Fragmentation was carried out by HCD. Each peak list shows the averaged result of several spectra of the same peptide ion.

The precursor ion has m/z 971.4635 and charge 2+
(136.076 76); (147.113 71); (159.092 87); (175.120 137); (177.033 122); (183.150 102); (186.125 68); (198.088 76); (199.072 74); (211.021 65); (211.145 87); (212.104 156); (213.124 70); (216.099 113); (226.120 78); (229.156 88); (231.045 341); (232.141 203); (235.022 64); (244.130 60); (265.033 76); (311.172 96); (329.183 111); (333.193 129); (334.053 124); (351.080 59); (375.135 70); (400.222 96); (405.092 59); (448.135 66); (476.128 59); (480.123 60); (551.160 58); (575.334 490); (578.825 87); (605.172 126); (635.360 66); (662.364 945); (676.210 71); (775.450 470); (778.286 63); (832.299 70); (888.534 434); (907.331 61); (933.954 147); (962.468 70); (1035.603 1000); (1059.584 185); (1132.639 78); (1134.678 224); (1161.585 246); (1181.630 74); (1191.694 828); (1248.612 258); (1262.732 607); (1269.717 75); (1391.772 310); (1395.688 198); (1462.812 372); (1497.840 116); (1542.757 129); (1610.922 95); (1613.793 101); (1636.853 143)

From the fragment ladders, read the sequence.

The precursor at m/z 971.4635, charge 2+, has a neutral mass of 1940.912 Da.

y ladder, read from the C-terminal end, beginning with water plus a proton (19.018):
y1 175.120: +156.102 = R
y2 232.141: +57.021 = G
y(n) 575.334: +343.193 = a stretch of undetermined residues
y(n) 662.364: +87.030 = S
y(n) 775.450: +113.086 = L/I
y(n) 888.534: +113.084 = L/I
y(n) 1035.603: +147.069 = F
y(n) 1134.678: +99.075 = V
y(n) 1191.694: +57.016 = G
y(n) 1262.732: +71.038 = A
y(n) 1391.772: +129.040 = E
y(n) 1462.812: +71.040 = A
Difference between MH+ and the last y ion: 479.11 = a stretch of undetermined residues

b-ion ladder, read starting at the N-terminus, from a single proton (1.007):
b(n) 480.123: +479.116 = a stretch of undetermined residues
b(n) 551.160: +71.037 = A
b(n) 907.331: +356.171 = a stretch of undetermined residues

From these steps alone: {479.116}AEAGVFLLS{343.193}GR. Mass does not tell L from I, so L stands for either.

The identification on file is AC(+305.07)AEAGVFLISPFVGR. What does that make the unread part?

The gap of 479.116 is AC(+305.07), calculated 479.114.
The gap of 343.193 is PFV, calculated 343.190.
Whole peptide: calculated 1940.912 Da, measured 1940.912.

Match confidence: 99%
Annotation: 175.120: y1 | 232.141: y2 | 575.334: y5 | 662.364: y6 | 775.450: y7 | 888.534: y8 | 1035.603: y9 | 1134.678: y10 | 1191.694: y11 | 1262.732: y12 | 1391.772: y13 | 1462.812: y14 | 480.123: b2 | 551.160: b3 | 907.331: b7 | 962.468: prec-18(2+)